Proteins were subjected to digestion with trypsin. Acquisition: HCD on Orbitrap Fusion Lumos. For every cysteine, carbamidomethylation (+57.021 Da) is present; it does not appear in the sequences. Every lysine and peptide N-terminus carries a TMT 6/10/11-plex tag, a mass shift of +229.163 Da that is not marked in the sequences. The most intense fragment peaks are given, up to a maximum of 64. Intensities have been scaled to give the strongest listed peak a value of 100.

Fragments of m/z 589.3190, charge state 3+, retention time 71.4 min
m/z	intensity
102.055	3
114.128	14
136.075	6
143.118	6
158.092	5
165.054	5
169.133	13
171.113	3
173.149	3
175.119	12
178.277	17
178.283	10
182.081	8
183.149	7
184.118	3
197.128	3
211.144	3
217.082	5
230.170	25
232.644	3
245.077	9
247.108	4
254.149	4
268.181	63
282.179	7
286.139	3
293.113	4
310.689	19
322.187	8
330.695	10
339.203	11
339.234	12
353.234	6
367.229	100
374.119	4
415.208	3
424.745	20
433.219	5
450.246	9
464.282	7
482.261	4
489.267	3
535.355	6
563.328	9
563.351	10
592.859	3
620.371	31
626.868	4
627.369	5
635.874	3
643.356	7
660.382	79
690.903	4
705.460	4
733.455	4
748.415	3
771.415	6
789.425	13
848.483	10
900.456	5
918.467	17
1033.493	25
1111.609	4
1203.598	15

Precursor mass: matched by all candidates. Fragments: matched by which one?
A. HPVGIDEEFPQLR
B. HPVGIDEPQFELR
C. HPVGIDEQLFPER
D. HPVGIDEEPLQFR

D fits best. Per candidate, the matched b and y ions number 19 for A, 17 for B, 17 for C and 21 for D.

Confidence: 0.99
Matched peaks:
mz,ion
175.119,y1
322.187,y2
450.246,y3
563.328,y4
660.382,y5
330.695,y5^2
789.425,y6
918.467,y7
1033.493,y8
367.229,b1
184.118,b1^2
464.282,b2
232.644,b2^2
563.351,b3
282.179,b3^2
620.371,b4
310.689,b4^2
733.455,b5
848.483,b6
424.745,b6^2
489.267,b7^2
158.092,y1-NH3
433.219,y3-NH3
643.356,y5-NH3
771.415,y6-H2O
900.456,y7-H2O
339.234,a1
535.355,a3
705.460,a5
143.118,GI-CO internal
169.133,PV-CO internal
171.113,GI internal
183.149,PL-CO internal
197.128,PV internal
211.144,PL internal
217.082,DE-CO internal
245.077,DE internal
254.149,PVG internal
286.139,GID internal
339.203,PLQ internal
374.119,DEE internal
482.261,PVGID internal
102.055,E immonium
230.170,tag ion